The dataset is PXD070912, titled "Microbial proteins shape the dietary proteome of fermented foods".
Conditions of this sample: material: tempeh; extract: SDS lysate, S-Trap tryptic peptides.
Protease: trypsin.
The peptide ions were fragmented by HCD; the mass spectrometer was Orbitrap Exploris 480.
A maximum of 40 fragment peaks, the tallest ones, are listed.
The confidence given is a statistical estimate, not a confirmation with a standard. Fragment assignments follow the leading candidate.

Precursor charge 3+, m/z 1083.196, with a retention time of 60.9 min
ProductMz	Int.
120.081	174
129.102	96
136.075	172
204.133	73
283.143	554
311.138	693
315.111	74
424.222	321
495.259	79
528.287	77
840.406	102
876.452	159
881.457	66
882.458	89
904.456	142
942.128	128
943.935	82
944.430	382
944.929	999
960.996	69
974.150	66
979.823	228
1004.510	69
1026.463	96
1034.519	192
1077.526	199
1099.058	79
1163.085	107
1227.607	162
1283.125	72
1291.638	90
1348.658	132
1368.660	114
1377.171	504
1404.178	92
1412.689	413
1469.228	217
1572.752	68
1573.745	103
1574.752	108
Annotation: 204.133 y2; 876.452 y9; 1004.510 y10; 840.406 y15(2+); 904.456 y16(2+); 960.996 y17(2+); 1034.519 y18(2+); 1099.058 y19(2+); 1163.085 y20(2+); 1227.607 y21(2+); 1291.638 y22(2+); 1348.658 y23(2+); 1377.171 y24(2+); 1412.689 y25(2+); 942.128 y25(3+); 1469.228 y26(2+); 979.823 y26(3+); 311.138 b2; 424.222 b3; 495.259 b4; 129.102 y1-H2O; 1283.125 y22-NH3(2+); 1368.660 y24-NH3(2+); 1404.178 y25-NH3(2+); 283.143 a2; 1077.526 p-NH3(3+); 120.081 immonium F; 136.075 immonium Y
ID: FYLAGNQEQEFLKYQQQQQGGSQSQKGK
Certainty: very strong
Chemical formula: C142H215N41O47; Calculated mass: 3246.5694 Da; Matched intensity: 71%; Bond coverage: 15 of 27; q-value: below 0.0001; Order not shown by the fragments: F1-Y2, Y14-Q18, G20-K26, G27-K28